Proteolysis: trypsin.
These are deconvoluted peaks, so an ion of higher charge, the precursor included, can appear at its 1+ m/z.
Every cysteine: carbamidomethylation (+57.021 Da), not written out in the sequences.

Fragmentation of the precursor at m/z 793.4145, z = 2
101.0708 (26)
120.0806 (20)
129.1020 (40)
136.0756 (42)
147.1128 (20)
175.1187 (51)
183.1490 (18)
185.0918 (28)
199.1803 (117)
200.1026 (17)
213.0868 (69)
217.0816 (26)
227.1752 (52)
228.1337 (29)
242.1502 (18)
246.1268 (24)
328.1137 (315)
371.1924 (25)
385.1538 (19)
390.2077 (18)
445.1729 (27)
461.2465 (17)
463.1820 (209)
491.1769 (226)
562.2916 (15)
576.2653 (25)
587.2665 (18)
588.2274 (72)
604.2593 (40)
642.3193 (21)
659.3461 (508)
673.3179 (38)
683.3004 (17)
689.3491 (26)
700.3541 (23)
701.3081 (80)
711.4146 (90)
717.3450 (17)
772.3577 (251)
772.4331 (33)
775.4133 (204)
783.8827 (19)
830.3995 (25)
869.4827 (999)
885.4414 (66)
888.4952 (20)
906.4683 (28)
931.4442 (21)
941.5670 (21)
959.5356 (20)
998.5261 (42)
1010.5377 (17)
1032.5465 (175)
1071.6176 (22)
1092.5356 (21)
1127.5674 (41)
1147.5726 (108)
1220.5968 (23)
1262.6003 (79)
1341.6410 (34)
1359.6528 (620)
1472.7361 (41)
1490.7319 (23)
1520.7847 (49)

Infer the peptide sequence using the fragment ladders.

Since the precursor at m/z 793.4145 has charge 2+, its neutral mass is 1584.814 Da.

y ions, from the C-terminus, starting at water plus a proton (19.018):
y1 175.1187: +156.1009 = R
y3 390.2077: +215.0890 = a gap that fits N + T, or Q + S (order open)
y4 461.2465: +71.0388 = A
y5 562.2916: +101.0451 = T
y6 659.3461: +97.0545 = P
y7 772.4331: +113.0870 = L/I
y8 869.4827: +97.0496 = P
y9 1032.5465: +163.0638 = Y
y10 1147.5726: +115.0261 = D
y11 1262.6003: +115.0277 = D
y12 1359.6528: +97.0525 = P
y13 1472.7361: +113.0833 = L/I
MH+ - last y ion: 113.09 = L/I

b series, read from the N-terminus, starting from a proton (1.007):
b2 227.1752: +226.1679 = possibly L/I + L/I
b? 717.3450: +490.1698 = a stretch of undetermined residues

Partial sequence: LLPDDYPLPTA[215.0890]R. Mass does not tell L from I, so L stands for either.

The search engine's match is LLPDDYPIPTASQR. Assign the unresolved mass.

SQ weighs 215.091, for the gap of 215.0890.
Peptide mass: 1584.815 Da (calculated).

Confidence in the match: high
Marked peaks:
immonium Q 101.0708
immonium Y 136.0756
y1 175.1187
int PD-CO 185.0918
a2 199.1803
int PD 213.0868
b2 227.1752
int PDD 328.1137
y3 390.2077
y4 461.2465
int PDDY 491.1769
y5 562.2916
int PDDYP 588.2274
y6-NH3 642.3193
y6 659.3461
a6 689.3491
int PDDYPI 701.3081
b6 717.3450
y7 772.4331
y8 869.4827
y9 1032.5465
y10 1147.5726
y11 1262.6003
y12-H2O 1341.6410
y12 1359.6528
y13 1472.7361